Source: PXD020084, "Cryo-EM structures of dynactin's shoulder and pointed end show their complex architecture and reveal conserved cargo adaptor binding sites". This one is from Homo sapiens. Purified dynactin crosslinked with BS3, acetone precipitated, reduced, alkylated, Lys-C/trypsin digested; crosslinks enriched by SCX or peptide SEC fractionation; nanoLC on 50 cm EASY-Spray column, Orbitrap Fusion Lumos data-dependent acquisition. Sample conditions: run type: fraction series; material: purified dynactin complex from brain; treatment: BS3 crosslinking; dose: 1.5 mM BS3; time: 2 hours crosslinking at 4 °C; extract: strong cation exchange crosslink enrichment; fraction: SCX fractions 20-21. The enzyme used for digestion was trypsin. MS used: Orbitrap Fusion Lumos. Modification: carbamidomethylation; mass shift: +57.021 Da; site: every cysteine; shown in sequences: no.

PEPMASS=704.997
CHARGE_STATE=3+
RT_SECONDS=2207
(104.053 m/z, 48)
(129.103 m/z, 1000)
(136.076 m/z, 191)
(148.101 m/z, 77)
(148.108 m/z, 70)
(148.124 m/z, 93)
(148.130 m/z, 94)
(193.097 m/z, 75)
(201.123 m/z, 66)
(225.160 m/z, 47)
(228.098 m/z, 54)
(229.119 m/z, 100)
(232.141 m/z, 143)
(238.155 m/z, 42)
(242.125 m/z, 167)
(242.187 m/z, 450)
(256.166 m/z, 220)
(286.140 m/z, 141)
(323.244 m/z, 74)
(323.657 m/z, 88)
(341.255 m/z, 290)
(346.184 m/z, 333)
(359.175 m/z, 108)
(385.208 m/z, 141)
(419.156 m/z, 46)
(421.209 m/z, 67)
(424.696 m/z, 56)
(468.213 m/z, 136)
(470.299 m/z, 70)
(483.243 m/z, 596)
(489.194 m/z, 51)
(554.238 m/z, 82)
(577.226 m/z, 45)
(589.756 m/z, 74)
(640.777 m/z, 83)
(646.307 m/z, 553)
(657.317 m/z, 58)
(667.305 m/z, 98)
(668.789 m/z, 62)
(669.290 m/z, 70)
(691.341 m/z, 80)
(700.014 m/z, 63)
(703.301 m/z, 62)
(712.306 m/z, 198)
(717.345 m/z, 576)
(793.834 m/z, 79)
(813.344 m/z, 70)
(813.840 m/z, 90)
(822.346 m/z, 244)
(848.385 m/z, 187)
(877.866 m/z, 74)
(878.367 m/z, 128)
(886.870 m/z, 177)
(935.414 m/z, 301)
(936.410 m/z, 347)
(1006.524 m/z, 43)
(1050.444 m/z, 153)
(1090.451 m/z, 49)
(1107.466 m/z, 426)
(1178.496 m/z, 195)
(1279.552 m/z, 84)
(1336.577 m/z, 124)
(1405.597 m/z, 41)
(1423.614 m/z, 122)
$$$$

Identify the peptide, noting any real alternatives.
{"LKVEGYSGTAGDSMAYHNGR": "99%"}

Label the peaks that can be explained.
Imm-M	104.05
Imm-Y	136.08
int VE-CO	201.12
b2-NH3	225.16
int VE	229.12
y2	232.14
y4++	242.13
b2	242.19
int VEG	286.14
b3-H2O	323.24
y5++	323.66
b3	341.26
y3	346.18
y6++	359.18
y7++	424.70
y8++	468.21
b4	470.30
y4	483.24
y10++	554.24
y11++	589.76
y5	646.31
y19+++	667.31
y13++	668.79
y13++ M+1	669.29
y14-H2O++	703.30
y14++	712.31
y6	717.35
y15++	793.83
y16-H2O++	813.34
y16-NH3++	813.84
y16++	822.35
y7	848.39
y17-H2O++	877.87
y17-H2O++ M+1	878.37
y17++	886.87
y8	935.41
y18++	936.41
b10	1006.52
y9	1050.44
y10	1107.47
y11	1178.50
y12	1279.55
y13	1336.58
y14-H2O	1405.60
y14	1423.61